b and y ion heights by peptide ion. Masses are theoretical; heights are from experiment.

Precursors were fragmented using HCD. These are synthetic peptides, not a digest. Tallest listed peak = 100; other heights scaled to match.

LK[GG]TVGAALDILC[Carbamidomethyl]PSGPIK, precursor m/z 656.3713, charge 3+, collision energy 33
147.1128 8 y1
260.1969 2 y2
299.6816 4 y6^2
342.7056 3 b6^2
356.2292 5 b2
357.2496 10 y3
378.2242 8 b7^2
379.6969 7 y7^2
414.2711 15 y4
434.7662 5 b8^2
436.2390 2 y8^2
457.2769 5 b3
492.2797 15 b9^2
492.7810 6 y9^2
501.3031 7 y5
556.3453 8 b4
598.3559 100 y6
613.3668 3 b5
642.3550 3 y12^2
684.4039 28 b6
755.4410 62 b7
758.3865 90 y7
868.5251 9 b8
871.4706 71 y8
983.5520 65 b9
984.5547 36 y9
1096.6361 13 b10
1099.5817 30 y10
1209.7201 4 b11
1212.6656 2 y11

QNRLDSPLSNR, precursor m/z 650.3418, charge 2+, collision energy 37
175.1190 52 y1
243.1088 3 b2
289.1619 4 y2
376.1939 11 y3
399.2099 15 b3
489.2780 3 y4
512.2939 2 b4
529.2911 7 y9^2
586.3307 33 y5
627.3209 73 b5
673.3628 100 y6
714.3529 22 b6
788.3897 29 y7
901.4738 24 y8
924.4897 13 b8
1011.5218 3 b9
1125.5647 6 b10

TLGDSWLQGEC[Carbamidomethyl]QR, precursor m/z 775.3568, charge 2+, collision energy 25
175.1190 10 y1
215.1390 32 b2
272.1605 4 b3
303.1775 4 y2
387.1874 22 b4
463.2082 22 y3
474.2195 11 b5
592.2508 9 y4
649.2722 100 y5
660.2988 16 b6
668.2910 23 y11^2
724.8330 4 y12^2
773.3828 16 b7
777.3308 100 y6
890.4149 74 y7
901.4414 16 b8
1076.4941 32 y8
1163.5262 20 y9
1335.5746 44 y11

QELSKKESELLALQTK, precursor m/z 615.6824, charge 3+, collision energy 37
147.1128 27 y1
248.1605 62 y2
258.1085 22 b2
337.2158 2 y6^2
371.1925 6 b3
376.2191 28 y3
489.3031 50 y4
560.3402 100 y5
630.3639 6 y11^2
673.4243 78 y6
694.4114 5 y12^2
735.4141 2 b13^2
737.9274 8 y13^2
786.5084 27 y7
794.4694 7 y14^2
858.9907 1 y15^2
1002.5830 14 y9
1131.6256 11 y10
1259.7206 5 y11

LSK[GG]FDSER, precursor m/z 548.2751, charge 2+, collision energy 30
175.1190 23 y1
201.1234 17 b2
304.1616 5 y2
391.1936 27 y3
443.2613 12 b3
448.2170 43 y6^2
491.7331 63 y7^2
506.2205 34 y4
653.2889 100 y5
895.4268 37 y6
982.4589 41 y7

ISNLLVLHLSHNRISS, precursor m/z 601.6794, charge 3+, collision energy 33
106.0499 4 y1
193.0819 3 y2
201.1234 32 b2
315.1663 52 b3
357.1881 3 y6^2
428.2504 24 b4
457.2462 4 y8^2
462.2671 5 y4
525.7756 47 y9^2
576.3100 14 y5
582.3176 40 y10^2
631.8518 46 y11^2
640.4028 4 b6
688.3939 68 y12^2
713.3689 18 y6
744.9359 26 y13^2
749.4361 7 b13^2
800.4009 51 y7
801.9573 46 y14^2
845.4734 100 y15^2
890.5458 5 b8
913.4850 40 y8
1050.5439 39 y9
1163.6279 29 y10
1262.6964 12 y11
1375.7805 3 y12

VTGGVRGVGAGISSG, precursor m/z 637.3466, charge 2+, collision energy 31
163.0713 39 y2
201.1234 32 b2
250.1034 57 y3
258.1448 6 b3
315.1663 5 b4
363.1874 2 y4
414.2347 3 b5
420.2089 3 y5
427.7458 3 b10^2
456.2565 24 b11^2
491.2460 2 y6
512.7985 9 b12^2
548.2675 4 y7
556.3146 14 b13^2
570.3358 7 b6
599.8306 2 b14^2
627.3573 4 b7
726.4257 21 b8
783.4471 8 b9
854.4843 26 b10
860.4584 7 y10
911.5057 100 b11
959.5269 3 y11
1016.5483 4 y12
1024.5898 81 b12
1073.5698 28 y13
1111.6218 19 b13
1174.6174 7 y14

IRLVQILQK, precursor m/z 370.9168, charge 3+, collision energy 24
147.1128 18 y1
192.1419 3 b3^2
194.6314 6 y3^2
241.6761 6 b4^2
251.1734 7 y4^2
270.1924 19 b2
275.1714 27 y2
305.7054 28 b5^2
315.2027 2 y5^2
362.2474 2 b6^2
383.2765 61 b3
388.2554 87 y3
482.3449 100 b4
501.3395 93 y4
610.4035 77 b5
629.3981 21 y5
723.4875 15 b6

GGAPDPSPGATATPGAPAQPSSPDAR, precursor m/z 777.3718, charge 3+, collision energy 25
186.0873 3 b3
246.1561 11 y2
365.1799 18 y7^2
398.1670 6 b5
429.2092 3 y8^2
458.2358 7 y4
513.2542 57 y10^2
545.2678 3 y5
548.7727 3 y11^2
582.2518 11 b7
625.8098 37 y13^2
632.2998 5 y6
676.3337 5 y14^2
729.3526 100 y7
807.3632 5 b10
857.4112 12 y8
874.9318 8 y19^2
908.4108 3 b11
928.4483 6 y9
966.9741 3 y21^2
979.4479 7 b12
1025.5011 34 y10
1080.4956 31 b13
1153.5596 2 y12
1234.5698 4 b15
1250.6124 9 y13
1305.6069 39 b16
1473.6969 4 b18
1601.7554 4 b19

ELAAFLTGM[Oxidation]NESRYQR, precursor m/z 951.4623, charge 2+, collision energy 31
175.1190 100 y1
243.1339 43 b2
303.1775 15 y2
314.1711 64 b3
385.2082 49 b4
466.2408 36 y3
532.2766 37 b5
629.2856 9 y10^2
645.3607 10 b6
685.8277 13 y11^2
709.3740 39 y5
830.3990 7 y14^2
886.9410 18 y15^2
1193.5507 21 b11
1436.6838 19 b13

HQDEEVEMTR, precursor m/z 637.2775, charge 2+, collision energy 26
175.1190 7 y1
266.1248 52 b2
276.1666 4 y2
381.1517 12 b3
407.2071 12 y3
510.1943 5 b4
536.2497 12 y4
568.7480 15 y9^2
635.3181 11 y5
639.2369 5 b5
738.3053 4 b6
764.3607 11 y6
867.3479 8 b7
893.4033 20 y7
998.3884 4 b8
1008.4302 100 y8
1136.4888 55 y9

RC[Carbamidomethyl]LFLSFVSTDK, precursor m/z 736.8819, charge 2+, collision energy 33
147.1128 77 y1
262.1397 84 y2
317.1390 4 b2
363.1874 56 y3
389.2074 9 b6^2
430.2231 9 b3
450.2195 98 y4
462.7416 9 b7^2
512.2759 5 b8^2
549.2878 28 y5
555.7919 5 b9^2
577.2915 15 b4
690.3755 42 b5
696.3563 12 y6
777.4076 60 b6
783.3883 19 y7
896.4724 42 y8
924.4760 100 b7
1023.5444 72 b8
1043.5408 5 y9
1110.5764 36 b9
1211.6241 22 b10
1316.6555 6 y11
1326.6511 63 b11

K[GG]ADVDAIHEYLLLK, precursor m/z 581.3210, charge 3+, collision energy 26
147.1128 28 y1
260.1969 15 y2
314.1823 17 b2
357.6745 1 b6^2
373.2809 4 y3
429.2092 7 b3
458.2686 61 y7^2
482.7460 22 b8^2
486.3650 3 y4
514.8106 5 y8^2
528.2776 4 b4
547.2673 16 b9^2
550.3292 33 y9^2
607.8426 11 y10^2
628.7990 13 b10^2
643.3046 17 b5
649.4283 10 y5
657.3768 23 y11^2
685.3409 43 b11^2
714.3417 25 b6
714.8903 100 y12^2
741.8830 51 b12^2
750.4089 57 y13^2
778.4709 32 y6
798.4250 17 b13^2
827.4258 25 b7
915.5298 30 y7
1028.6139 2 y8
1214.6780 2 y10
1482.7587 2 b12